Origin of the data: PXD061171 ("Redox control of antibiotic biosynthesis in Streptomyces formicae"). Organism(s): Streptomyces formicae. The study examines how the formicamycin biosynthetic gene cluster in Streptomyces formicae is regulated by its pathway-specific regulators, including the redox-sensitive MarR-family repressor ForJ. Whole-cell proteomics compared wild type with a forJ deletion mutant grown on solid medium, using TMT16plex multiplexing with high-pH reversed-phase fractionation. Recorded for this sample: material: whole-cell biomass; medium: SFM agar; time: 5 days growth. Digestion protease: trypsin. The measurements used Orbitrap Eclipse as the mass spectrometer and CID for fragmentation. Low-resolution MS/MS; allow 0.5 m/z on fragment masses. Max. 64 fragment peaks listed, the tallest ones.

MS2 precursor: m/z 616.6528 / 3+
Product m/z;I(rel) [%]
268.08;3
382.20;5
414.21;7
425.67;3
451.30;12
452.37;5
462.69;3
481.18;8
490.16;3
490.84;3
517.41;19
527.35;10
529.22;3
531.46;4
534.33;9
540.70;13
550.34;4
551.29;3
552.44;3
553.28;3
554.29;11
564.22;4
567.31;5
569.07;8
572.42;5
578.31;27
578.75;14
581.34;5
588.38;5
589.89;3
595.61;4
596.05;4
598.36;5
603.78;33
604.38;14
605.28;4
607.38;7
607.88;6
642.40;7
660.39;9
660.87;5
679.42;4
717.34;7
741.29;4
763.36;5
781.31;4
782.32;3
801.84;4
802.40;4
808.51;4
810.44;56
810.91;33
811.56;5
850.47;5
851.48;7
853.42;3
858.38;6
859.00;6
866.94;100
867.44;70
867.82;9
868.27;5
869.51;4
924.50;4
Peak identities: 481.18 = b7-H2O++ | 529.22 = y4+ | 554.29 = b8++ | 564.22 = b3+ | 603.78 = b9++ | 642.40 = y5+ | 660.39 = b10++ | 741.29 = y6+ | 763.36 = b5+ | 810.44 = b12++ | 850.47 = b6+ | 866.94 = b13++
Likeliest peptide: (tmtpro)-DGSQASEQVLNWLP (fairly high)
Modifications: a TMTpro tag on the N-terminus
Formula: C75[13C]7H127N19[15N]2O27
Calculated monoisotopic mass: 1846.9386 Da
From protein: Uncharacterized protein (KY5_6405c, A0A291QIZ3)
Position in protein: 56-69
Precursor neutral mass: 1846.937 Da
Stretches of unproven order: D1-S3, Q4-A5, E7-Q8, N11-W12